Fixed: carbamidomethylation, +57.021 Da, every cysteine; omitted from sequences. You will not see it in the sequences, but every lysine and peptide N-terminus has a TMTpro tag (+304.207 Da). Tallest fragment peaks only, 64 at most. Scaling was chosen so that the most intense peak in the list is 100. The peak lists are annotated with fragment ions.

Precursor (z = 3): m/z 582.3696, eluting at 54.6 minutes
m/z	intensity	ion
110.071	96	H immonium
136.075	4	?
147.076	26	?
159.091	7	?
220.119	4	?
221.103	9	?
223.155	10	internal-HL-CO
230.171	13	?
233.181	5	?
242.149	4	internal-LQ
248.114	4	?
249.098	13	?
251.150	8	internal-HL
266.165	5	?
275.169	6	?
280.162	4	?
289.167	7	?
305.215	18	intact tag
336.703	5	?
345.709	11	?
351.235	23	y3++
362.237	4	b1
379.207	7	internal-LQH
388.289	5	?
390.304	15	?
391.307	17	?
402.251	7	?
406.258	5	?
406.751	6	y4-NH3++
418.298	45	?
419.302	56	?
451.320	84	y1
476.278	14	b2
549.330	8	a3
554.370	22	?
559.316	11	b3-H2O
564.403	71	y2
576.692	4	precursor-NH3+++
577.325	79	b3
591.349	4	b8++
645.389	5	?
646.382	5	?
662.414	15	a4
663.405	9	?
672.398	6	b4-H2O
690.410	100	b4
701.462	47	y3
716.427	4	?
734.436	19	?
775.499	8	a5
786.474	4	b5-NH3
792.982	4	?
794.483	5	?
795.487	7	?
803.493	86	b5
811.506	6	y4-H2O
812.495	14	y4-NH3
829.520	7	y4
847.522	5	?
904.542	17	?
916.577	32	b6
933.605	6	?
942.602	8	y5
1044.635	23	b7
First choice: GNTLLLQHLK (confidence 0.99)
Mods: only the fixed ones
Monoisotopic mass: 1744.0856 Da
Share of listed intensity explained: 68%
Cleavages seen: 9 of 9
Source protein: Ubiquitin-conjugating enzyme E2 Q1 (UBE2Q1, Q7Z7E8)
Protein positions: 141-150
Protein's organism: Homo sapiens

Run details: The origin of the sample is Homo sapiens. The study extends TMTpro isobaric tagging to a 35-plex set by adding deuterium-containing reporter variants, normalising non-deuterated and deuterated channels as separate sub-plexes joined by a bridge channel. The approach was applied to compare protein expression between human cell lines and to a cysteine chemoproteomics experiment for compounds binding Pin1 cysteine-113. Experimental condition: material: cells. The proteins underwent trypsin digestion. Method used for fragmentation: HCD.